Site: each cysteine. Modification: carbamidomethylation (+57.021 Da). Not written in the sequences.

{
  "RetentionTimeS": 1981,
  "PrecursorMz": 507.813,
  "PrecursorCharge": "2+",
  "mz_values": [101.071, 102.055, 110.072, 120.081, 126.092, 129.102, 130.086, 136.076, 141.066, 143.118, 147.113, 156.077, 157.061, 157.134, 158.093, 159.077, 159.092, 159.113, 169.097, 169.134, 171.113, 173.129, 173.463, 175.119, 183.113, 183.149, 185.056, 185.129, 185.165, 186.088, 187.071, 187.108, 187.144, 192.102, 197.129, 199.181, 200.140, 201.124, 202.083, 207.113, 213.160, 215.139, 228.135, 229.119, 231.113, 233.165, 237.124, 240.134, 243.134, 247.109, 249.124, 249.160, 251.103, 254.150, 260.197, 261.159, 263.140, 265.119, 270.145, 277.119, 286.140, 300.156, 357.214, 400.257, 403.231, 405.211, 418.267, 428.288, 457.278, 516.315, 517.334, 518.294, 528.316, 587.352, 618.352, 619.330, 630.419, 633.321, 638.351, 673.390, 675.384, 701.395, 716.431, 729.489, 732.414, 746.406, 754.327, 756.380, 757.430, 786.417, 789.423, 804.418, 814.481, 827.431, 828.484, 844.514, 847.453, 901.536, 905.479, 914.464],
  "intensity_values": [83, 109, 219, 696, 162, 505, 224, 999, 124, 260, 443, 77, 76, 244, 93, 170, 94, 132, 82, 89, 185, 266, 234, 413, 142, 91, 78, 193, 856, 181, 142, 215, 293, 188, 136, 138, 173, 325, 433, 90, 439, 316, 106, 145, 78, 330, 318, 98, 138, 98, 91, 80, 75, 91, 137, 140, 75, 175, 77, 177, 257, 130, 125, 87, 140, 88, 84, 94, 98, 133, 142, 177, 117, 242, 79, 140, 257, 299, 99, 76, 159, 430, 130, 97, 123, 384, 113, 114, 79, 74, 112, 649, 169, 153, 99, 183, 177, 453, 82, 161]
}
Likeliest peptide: IGDVIVATVK
Posterior probability: 0.90
Molecular formula: C46H83N11O14
Calculated monoisotopic mass: 1013.6121 Da
Bond coverage: 7 of 9
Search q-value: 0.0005
Cleavage: one end was not made by the enzyme
Residues the ladder does not order: A7-V9
What each peak is:
ion	m/z
y1-18	129.102
y1-17	130.086
a2	143.118
y1	147.113
b2	171.113
b3	286.140
y4-18	400.257
y4	418.267
y5	517.334
y6	630.419
y7	729.489
y8	844.514
y9	901.536

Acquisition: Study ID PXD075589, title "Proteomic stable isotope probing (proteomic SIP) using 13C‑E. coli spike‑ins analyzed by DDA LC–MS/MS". Sample conditions: organism: mouse gut microbiome with Escherichia coli spike-in; material: feces peptides spiked with E. coli peptides; treatment: 13C-labeled E. coli peptide spike-in; dose: 2 atom% 13C. The proteins were cleaved with trypsin. How were the spectra acquired? On Orbitrap Fusion, using HCD.